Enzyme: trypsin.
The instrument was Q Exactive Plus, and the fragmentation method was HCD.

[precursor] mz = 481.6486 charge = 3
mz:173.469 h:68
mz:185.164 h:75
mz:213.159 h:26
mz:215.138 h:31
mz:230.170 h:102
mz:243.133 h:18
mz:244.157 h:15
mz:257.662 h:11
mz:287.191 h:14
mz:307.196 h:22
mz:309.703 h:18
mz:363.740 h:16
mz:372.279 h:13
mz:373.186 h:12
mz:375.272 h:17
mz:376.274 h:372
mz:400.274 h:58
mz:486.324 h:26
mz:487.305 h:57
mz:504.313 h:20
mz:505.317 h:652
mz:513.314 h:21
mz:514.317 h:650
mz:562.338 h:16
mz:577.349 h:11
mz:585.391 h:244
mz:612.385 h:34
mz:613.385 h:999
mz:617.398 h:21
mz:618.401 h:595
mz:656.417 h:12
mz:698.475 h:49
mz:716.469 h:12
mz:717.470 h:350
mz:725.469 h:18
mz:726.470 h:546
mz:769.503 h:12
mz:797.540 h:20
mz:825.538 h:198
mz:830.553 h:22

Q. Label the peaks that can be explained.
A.
ion	m/z
y1 +K[TMT6plex]	376.274
y2 +E	505.317
y3 +I	618.401
y3(2+)	309.703
y4 +V	717.470
y5 +L	830.553
b1 +[TMT6plex]-G	287.191
b2 +L	400.274
b3 +N	514.317
b4 +V	613.385
b5 +L	726.470
b6 +V	825.538
y2-H2O	487.305
y2-H2O(2+)	244.157
a2	372.279
a3	486.324
a4	585.391
a5	698.475
a6	797.540
internal VL-CO	185.164
internal VL	213.159
internal IE-CO	215.138
internal IE	243.133
whole tag	230.170

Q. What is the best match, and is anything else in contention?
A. [TMT6plex]-GLNVLVIEK[TMT6plex]
Confidence in the match: 0.99

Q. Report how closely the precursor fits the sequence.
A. Against the calculated m/z of 481.6497, the error is -2.4 ppm.

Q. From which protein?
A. Long-chain-alcohol oxidase (CTHT_0018560, G0S2U9, Chaetomium thermophilum), residues 261 to 269.

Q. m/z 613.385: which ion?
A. The ion b4 gives the peak at m/z 613.385; it corresponds to the first 4 residues (GLNV), charge 1+.